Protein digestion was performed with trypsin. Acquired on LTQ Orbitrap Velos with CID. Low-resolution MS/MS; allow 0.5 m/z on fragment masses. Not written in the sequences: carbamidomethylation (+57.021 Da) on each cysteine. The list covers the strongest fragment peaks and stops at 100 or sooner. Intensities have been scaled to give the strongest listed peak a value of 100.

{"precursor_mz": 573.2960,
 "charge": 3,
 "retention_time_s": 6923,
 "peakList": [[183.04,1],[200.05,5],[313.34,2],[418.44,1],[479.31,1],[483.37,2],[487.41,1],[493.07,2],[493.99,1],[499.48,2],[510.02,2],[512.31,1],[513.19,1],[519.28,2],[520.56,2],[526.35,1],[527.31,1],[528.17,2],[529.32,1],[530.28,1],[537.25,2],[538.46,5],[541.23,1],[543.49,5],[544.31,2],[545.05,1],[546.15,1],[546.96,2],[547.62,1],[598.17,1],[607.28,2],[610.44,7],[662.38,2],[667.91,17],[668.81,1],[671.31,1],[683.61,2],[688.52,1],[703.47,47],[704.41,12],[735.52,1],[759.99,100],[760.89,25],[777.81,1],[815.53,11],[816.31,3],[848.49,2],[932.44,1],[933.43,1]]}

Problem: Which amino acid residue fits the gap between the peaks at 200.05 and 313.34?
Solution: The gap equals 113.29 and corresponds to leucine or isoleucine (L/I), which has a residue mass of 113.08.

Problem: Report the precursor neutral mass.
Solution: With 1.00728 as the proton mass, (m/z − 1.00728) × 3 = 1716.866 Da.

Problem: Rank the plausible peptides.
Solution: AQLADSFHLQQFFR(+10.01) [secure]

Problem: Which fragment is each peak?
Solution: [(610.44, "y9++"), (667.91, "y10++ +D"), (703.47, "y11++ +A"), (759.99, "y12++ +L"), (200.05, "b2+ +AQ"), (313.34, "b3+ +L")]

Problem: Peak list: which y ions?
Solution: y9, y10, y11 and y12.